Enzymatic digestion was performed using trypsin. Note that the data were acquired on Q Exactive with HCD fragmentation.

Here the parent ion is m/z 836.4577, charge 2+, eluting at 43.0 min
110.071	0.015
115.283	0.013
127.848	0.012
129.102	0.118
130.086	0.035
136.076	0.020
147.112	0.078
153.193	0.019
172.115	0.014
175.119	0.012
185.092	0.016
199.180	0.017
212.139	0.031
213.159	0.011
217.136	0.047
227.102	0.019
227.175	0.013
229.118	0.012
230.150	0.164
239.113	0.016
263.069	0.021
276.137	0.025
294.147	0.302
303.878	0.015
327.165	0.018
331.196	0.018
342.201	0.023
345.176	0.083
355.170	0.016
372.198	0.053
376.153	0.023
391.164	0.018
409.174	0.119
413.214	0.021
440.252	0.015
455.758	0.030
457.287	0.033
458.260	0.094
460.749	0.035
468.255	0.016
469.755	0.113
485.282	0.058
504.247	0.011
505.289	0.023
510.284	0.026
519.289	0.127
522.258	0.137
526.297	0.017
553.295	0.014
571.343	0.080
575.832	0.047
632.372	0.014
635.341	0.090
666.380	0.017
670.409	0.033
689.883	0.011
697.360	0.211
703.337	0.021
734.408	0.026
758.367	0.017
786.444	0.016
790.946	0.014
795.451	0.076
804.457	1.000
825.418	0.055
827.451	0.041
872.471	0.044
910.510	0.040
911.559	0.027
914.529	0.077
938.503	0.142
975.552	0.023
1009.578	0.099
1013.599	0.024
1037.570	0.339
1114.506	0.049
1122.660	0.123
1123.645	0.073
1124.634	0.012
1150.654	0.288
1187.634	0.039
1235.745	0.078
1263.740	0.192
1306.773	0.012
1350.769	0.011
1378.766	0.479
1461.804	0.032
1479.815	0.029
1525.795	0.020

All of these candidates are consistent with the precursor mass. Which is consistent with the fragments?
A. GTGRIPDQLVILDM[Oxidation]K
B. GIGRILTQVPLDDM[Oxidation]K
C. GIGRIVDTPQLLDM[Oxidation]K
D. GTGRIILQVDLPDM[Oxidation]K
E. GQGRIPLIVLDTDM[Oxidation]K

Best fit: A

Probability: 99%
Ions assigned:
| m/z | ion |
|---|---|
| 129.102 | y1-H2O |
| 130.086 | y1-NH3 |
| 147.112 | y1 |
| 199.180 | internal-IL-CO |
| 213.159 | internal-LV |
| 227.175 | internal-IL |
| 229.118 | internal-LD |
| 230.150 | y2-CH4SO |
| 263.069 | internal-DM[Oxidation] |
| 276.137 | y2-H2O |
| 294.147 | y2 |
| 342.201 | internal-ILD |
| 345.176 | y3-CH4SO |
| 355.170 | b4-NH3 |
| 372.198 | b4 |
| 376.153 | internal-LDM[Oxidation] |
| 391.164 | y3-H2O |
| 409.174 | y3 |
| 413.214 | b8++ |
| 457.287 | a5 |
| 458.260 | y4-CH4SO |
| 460.749 | b9-H2O++ |
| 468.255 | b5-NH3 |
| 469.755 | b9++ |
| 485.282 | b5 |
| 504.247 | y4-H2O |
| 510.284 | b10-H2O++ |
| 519.289 | b10++ |
| 522.258 | y4 |
| 553.295 | internal-PDQLV |
| 571.343 | y5-CH4SO |
| 575.832 | b11++ |
| 632.372 | b12++ |
| 635.341 | y5 |
| 666.380 | internal-PDQLVI |
| 670.409 | y6-CH4SO |
| 689.883 | b13++ |
| 697.360 | b7 |
| 734.408 | y6 |
| 804.457 | parent-CH4SO++ |
| 825.418 | b8 |
| 827.451 | parent-H2O++ |
| 910.510 | a9 |
| 911.559 | y8-CH4SO |
| 938.503 | b9 |
| 975.552 | y8 |
| 1009.578 | a10 |
| 1037.570 | b10 |
| 1122.660 | a11 |
| 1150.654 | b11 |
| 1187.634 | y10 |
| 1235.745 | a12 |
| 1263.740 | b12 |
| 1350.769 | a13 |
| 1378.766 | b13 |
| 1461.804 | b14-CH4SO |
| 1525.795 | b14 |